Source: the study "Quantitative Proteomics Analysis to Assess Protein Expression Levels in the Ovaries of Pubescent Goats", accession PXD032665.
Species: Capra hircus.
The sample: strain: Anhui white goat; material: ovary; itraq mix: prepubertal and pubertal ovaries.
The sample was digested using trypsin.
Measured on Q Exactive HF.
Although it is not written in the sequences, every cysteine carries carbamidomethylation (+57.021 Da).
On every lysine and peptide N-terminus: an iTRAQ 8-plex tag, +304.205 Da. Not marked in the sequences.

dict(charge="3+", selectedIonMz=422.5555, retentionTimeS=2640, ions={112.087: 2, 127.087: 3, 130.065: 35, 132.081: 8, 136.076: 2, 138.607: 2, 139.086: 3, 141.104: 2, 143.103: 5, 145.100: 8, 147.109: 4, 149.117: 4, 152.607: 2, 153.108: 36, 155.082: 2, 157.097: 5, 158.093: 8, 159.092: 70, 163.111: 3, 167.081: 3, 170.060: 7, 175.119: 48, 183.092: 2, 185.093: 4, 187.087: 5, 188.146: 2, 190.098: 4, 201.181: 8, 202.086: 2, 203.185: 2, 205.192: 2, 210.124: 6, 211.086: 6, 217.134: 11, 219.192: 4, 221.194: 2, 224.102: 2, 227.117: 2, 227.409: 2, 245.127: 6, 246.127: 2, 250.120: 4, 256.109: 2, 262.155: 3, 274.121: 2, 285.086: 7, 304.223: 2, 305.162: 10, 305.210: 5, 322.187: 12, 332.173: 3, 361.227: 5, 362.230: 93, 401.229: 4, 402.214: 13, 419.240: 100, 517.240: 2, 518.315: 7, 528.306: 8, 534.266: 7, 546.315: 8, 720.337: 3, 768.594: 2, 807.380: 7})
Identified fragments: 175.119 [y1 +R], 322.187 [y2 +F], 419.240 [y3 +P], 210.124 [y3^2], 534.266 [y4 +D], 720.337 [y5 +W], 807.380 [y6 +S], 362.230 [b1 +G], 546.315 [b3 +PS], 158.093 [y1-17], 305.162 [y2-17], 401.229 [y3-18], 402.214 [y3-17], 517.240 [y4-17], 528.306 [b3-18], 518.315 [a3], 157.097 [int. PS-28], 167.081 [int. PS-18], 185.093 [int. PS], 217.134 [int. PF-28], 245.127 [int. PF], 256.109 [int. SW-18], 274.121 [int. SW], 112.087 [immonium R-17], 159.092 [immonium W], 305.210 [cleaved tag]
Sequences that fit: {"GPSWDPFR": "99%"}
PTMs: only the fixed ones | Chemical formula: C52[13C]7H84N15[15N]O15 | Theoretical neutral mass: 1264.6507 Da | Mass error: -4.8 ppm | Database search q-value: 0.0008 | Measured neutral mass: 1264.645 Da | Order not fixed by the main ion series: none